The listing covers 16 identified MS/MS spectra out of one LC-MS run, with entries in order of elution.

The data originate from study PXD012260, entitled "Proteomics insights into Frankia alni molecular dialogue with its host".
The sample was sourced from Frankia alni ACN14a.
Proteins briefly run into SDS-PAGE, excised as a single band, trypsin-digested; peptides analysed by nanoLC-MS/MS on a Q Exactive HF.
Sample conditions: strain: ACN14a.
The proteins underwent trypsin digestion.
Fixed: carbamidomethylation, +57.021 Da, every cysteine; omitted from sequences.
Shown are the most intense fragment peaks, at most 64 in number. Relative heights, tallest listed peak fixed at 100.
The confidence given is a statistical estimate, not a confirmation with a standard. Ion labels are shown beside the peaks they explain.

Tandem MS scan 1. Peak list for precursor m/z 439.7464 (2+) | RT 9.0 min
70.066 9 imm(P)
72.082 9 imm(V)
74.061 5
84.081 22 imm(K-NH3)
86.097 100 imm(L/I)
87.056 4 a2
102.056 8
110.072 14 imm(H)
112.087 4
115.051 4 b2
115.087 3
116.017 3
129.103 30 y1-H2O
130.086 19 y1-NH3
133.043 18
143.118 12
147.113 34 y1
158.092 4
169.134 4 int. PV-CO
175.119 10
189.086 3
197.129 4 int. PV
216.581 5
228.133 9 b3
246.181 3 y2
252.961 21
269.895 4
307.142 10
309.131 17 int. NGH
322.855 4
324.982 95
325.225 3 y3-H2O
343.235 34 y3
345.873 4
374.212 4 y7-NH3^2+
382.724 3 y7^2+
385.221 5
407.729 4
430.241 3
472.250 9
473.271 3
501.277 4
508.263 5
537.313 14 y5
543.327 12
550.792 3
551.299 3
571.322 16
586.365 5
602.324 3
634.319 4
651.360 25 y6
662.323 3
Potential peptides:
* GGLNGHPVK | 99%
Likely also present: RVSSATESVRPK (3+), giving b4 430.241; b5 501.277; y5 586.365; b6 602.324

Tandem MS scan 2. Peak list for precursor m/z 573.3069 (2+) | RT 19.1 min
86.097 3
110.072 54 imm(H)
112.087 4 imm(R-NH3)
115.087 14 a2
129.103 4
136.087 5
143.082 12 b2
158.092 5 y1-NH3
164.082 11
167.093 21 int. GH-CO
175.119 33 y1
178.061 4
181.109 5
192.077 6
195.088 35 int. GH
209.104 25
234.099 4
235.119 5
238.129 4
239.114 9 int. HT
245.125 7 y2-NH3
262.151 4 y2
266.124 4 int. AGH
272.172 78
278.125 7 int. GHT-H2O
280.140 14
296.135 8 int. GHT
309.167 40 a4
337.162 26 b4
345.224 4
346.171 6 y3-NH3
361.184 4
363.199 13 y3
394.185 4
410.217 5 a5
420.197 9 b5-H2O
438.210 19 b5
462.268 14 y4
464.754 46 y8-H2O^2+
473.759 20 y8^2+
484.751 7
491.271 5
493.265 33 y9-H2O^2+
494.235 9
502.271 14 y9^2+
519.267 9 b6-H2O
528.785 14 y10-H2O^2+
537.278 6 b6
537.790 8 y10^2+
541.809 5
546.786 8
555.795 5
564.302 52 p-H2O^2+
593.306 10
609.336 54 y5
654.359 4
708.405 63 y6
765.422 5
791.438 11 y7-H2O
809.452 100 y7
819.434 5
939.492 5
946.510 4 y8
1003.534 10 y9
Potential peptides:
* AAGHTVFVTSR | 99%

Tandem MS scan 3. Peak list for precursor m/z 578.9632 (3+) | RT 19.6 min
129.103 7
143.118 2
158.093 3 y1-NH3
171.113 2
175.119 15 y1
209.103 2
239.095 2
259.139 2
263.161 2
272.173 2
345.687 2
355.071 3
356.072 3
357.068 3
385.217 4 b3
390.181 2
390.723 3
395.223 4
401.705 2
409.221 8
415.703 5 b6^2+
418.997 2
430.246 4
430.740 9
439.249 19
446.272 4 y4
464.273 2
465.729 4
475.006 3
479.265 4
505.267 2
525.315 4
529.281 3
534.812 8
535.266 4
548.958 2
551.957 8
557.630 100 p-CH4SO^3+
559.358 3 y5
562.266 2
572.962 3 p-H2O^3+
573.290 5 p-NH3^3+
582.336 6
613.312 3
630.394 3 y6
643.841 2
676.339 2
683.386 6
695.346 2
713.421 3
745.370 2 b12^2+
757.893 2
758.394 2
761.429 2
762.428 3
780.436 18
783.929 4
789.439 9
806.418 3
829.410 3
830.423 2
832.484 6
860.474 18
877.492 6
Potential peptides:
* RLDRCEQM(+15.99)AIVTAR | 90%

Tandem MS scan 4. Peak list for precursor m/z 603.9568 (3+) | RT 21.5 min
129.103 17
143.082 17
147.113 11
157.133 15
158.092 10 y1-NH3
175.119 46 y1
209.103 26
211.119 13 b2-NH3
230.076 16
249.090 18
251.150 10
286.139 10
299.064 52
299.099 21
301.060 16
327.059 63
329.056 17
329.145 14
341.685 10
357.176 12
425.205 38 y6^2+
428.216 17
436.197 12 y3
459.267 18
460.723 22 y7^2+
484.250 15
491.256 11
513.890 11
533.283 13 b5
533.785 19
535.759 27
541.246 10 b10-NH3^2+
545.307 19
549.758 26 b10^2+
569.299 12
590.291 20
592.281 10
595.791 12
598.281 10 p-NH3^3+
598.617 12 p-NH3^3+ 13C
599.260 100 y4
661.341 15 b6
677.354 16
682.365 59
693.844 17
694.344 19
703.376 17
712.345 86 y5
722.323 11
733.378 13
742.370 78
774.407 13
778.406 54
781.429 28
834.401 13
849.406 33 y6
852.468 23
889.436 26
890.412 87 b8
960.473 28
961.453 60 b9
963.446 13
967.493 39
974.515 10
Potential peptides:
* ARGFTQNDAHIYCTR | 90%
Likely also present: AAVDAVHEAAVR (2+), giving b2 143.082; b4 357.176; b5 428.216; y5 545.307; y6 682.365; y7 781.429; y8 852.468; y9 967.493

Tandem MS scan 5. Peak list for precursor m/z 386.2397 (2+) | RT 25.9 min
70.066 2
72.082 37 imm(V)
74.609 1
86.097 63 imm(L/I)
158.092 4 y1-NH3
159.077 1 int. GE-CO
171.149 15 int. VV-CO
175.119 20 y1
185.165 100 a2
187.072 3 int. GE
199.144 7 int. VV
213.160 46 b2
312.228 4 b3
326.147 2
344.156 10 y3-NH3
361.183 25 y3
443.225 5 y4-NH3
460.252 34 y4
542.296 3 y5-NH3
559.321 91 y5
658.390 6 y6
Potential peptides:
* LVVVGER | 99%

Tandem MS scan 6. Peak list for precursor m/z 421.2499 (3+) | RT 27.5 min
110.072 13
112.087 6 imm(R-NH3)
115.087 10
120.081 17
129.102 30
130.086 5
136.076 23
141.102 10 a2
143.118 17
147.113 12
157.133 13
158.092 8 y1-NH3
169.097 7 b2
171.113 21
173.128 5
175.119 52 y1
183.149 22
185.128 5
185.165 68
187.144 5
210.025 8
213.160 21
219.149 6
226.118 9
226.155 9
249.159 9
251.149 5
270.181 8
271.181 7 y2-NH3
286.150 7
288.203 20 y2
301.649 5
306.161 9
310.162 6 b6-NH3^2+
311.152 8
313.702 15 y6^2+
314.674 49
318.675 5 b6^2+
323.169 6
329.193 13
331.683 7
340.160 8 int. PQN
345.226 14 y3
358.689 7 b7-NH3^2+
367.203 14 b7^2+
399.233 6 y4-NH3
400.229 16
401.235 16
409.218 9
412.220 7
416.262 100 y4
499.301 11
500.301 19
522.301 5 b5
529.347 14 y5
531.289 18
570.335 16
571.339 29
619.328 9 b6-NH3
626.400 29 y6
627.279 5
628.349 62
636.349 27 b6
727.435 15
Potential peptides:
* APKPQNPIAGLR | 99%

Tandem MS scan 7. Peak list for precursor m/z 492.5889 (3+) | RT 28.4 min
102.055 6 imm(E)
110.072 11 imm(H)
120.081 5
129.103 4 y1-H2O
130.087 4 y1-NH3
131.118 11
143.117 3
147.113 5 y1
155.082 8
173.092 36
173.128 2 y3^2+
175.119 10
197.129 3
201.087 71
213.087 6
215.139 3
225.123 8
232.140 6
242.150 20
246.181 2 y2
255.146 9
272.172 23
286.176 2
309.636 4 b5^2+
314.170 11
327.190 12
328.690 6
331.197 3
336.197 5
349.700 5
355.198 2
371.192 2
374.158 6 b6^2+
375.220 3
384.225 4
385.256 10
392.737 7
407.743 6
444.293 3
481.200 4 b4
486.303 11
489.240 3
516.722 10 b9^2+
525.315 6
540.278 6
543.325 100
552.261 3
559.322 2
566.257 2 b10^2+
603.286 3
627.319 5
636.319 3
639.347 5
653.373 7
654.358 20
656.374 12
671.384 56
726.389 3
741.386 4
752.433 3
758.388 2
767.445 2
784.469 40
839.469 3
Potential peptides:
* HDVEHEIDGVVVK | 90%

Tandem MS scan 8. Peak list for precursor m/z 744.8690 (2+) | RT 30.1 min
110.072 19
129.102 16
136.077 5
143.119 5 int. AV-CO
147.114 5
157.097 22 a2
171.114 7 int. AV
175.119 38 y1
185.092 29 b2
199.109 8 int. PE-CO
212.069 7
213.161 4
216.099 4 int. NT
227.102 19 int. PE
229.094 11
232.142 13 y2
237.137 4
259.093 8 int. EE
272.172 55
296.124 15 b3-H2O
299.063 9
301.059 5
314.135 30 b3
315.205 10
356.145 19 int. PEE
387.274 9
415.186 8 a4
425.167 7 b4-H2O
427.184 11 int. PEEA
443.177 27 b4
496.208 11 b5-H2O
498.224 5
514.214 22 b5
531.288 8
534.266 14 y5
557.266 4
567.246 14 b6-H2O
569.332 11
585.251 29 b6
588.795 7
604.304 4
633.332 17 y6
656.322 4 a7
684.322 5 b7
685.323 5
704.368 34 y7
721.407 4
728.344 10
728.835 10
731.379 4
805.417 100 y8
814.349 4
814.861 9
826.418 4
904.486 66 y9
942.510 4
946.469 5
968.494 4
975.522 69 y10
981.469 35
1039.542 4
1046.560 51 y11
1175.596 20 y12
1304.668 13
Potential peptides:
* SPEEAAVTAVNTSGR | 99%

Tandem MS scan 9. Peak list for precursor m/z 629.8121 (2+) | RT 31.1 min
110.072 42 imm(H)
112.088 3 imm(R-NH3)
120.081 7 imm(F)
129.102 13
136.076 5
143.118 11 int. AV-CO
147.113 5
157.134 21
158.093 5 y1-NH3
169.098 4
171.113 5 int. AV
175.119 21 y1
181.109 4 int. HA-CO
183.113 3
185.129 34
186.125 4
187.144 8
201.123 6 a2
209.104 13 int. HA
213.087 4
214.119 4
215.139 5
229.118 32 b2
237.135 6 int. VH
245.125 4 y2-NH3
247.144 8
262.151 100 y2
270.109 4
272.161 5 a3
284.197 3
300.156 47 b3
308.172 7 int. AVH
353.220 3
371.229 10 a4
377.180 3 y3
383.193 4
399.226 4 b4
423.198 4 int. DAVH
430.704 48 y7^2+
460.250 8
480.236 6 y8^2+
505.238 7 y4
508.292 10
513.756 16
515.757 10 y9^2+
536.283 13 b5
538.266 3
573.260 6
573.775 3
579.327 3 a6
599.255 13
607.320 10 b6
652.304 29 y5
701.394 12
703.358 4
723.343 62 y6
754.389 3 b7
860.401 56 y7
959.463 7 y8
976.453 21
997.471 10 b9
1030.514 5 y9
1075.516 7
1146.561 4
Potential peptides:
* LDAVHAFQDSR | 99%

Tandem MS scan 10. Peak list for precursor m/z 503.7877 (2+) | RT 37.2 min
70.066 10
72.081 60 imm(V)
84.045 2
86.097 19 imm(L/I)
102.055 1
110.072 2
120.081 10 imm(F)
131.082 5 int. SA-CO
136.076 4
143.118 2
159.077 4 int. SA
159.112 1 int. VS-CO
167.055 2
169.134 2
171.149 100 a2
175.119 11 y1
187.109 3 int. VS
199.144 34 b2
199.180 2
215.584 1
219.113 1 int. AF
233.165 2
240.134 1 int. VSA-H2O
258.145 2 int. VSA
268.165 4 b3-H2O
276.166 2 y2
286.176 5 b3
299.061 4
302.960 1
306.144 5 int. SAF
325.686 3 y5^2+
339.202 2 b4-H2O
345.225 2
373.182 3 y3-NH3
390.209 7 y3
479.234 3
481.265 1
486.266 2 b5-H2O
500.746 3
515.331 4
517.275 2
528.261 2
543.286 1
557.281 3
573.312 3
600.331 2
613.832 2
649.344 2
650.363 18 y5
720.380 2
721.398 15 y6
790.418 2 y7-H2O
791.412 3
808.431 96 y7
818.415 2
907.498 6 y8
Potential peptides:
* VVSAFLNTR | 99%

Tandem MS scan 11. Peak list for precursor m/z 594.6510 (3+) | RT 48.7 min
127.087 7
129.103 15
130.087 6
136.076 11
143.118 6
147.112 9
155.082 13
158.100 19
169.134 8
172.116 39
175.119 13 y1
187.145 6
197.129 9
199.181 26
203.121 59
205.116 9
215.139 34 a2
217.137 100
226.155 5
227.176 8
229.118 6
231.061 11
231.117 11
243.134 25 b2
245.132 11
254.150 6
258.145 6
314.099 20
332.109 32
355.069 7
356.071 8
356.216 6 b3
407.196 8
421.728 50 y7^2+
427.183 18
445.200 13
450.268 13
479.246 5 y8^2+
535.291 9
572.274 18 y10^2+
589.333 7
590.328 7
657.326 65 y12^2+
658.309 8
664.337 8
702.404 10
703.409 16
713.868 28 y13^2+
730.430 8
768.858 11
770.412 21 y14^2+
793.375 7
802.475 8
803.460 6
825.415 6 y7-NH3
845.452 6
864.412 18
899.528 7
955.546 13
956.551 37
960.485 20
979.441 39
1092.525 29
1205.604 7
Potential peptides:
* ELLIGIGEDPDREGLR | 90%
Likely also present: MIDDTLLDAEEKMEK (3+), giving y1 147.112; b2 245.132; y3 407.196; y4 535.291; y5 664.337; y6 793.375; y7 864.412; y8 979.441; y9 1092.525; y10 1205.604

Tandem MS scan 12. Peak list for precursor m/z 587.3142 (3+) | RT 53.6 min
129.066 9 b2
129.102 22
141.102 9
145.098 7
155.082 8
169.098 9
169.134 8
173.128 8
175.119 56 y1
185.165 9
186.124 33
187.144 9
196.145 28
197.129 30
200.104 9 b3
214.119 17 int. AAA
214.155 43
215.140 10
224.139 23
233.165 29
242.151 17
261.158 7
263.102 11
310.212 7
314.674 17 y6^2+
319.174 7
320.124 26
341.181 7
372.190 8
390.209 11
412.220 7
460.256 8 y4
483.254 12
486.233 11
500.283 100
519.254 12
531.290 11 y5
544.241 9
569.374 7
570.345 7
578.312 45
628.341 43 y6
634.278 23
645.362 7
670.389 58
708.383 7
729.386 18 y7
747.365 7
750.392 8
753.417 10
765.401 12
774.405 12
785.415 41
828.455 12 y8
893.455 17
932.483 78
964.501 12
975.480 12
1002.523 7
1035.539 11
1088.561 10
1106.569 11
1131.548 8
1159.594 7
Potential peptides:
* GAAFVCAAALVTPAGVER | 90%
Likely also present: FLPDKAIDLIDEAGSR (3+), giving b2 261.158; y3 319.174; y4 390.209; y5 519.254; y6 634.278; y7 747.365; y9 975.480; y10 1088.561; y11 1159.594

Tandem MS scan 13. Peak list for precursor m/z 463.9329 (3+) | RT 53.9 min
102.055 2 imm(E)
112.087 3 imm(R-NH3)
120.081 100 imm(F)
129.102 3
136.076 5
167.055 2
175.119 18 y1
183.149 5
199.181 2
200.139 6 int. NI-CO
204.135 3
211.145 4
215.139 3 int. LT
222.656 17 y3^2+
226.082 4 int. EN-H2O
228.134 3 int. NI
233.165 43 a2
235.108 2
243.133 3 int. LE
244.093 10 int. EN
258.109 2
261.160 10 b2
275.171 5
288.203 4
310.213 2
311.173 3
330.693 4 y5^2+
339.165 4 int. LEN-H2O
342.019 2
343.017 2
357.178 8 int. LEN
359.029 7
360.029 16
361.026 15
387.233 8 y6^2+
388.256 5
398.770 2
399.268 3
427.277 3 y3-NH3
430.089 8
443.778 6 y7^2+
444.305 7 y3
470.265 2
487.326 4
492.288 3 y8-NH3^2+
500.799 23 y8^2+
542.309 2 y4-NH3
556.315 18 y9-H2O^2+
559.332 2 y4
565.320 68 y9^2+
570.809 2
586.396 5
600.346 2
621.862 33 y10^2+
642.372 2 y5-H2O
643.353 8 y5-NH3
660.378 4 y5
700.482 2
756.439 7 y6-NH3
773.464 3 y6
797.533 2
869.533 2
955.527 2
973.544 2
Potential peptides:
* FLENILTDLRR | 99%

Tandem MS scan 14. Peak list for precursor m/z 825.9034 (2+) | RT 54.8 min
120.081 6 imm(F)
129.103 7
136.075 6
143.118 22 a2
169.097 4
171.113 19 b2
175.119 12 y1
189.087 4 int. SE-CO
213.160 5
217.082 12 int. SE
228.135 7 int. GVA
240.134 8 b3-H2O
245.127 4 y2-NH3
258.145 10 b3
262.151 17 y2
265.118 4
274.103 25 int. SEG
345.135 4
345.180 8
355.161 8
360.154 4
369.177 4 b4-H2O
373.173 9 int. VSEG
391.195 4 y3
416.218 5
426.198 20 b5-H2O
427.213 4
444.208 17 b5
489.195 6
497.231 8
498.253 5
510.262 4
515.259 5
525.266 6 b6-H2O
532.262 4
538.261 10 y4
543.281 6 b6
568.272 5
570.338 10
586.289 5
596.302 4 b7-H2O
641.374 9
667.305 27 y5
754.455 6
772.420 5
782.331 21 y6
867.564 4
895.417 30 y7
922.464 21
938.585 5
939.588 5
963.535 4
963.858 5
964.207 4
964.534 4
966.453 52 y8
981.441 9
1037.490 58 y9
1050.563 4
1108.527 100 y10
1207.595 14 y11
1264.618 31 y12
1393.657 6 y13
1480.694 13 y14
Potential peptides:
* AVSEGVAAALDEFESR | 99%

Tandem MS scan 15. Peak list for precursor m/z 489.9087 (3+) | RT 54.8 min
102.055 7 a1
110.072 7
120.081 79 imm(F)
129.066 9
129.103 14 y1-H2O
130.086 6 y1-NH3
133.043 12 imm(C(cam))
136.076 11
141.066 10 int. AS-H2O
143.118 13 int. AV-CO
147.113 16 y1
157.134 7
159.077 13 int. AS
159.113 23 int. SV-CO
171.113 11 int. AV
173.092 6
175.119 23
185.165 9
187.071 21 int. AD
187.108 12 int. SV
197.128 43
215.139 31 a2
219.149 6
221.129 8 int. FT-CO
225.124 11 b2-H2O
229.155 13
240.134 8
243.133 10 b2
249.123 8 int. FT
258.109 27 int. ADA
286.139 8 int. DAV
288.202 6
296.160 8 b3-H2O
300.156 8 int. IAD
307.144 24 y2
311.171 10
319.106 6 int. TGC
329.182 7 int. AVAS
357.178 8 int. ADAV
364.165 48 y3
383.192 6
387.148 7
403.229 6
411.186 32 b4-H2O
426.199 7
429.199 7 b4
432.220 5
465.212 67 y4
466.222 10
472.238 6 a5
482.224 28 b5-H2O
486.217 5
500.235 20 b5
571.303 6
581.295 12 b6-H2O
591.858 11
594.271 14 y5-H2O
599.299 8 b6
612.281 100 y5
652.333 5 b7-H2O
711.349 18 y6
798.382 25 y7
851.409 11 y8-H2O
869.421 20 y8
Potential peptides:
* EIADAVASVFTGCK | 99%

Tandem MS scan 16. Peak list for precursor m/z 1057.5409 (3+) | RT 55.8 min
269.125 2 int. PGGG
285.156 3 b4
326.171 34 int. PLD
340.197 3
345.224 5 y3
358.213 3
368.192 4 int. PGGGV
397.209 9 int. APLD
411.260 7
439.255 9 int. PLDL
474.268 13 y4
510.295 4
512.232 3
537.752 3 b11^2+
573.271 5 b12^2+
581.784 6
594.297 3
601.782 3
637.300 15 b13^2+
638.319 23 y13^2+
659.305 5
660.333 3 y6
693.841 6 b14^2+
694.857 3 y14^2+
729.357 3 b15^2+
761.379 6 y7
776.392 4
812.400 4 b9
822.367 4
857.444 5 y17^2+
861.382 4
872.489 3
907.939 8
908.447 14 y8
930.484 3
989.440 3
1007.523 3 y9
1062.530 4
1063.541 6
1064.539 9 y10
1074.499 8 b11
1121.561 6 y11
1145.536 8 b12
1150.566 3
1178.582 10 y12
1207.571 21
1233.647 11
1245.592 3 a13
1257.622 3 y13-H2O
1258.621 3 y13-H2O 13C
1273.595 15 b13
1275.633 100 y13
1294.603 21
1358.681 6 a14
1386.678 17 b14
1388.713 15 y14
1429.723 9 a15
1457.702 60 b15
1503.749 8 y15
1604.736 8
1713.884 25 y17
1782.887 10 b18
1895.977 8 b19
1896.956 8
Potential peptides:
* AAAAQDAGRFDAQIAPLDLPGGGVFTADEGIR | 90%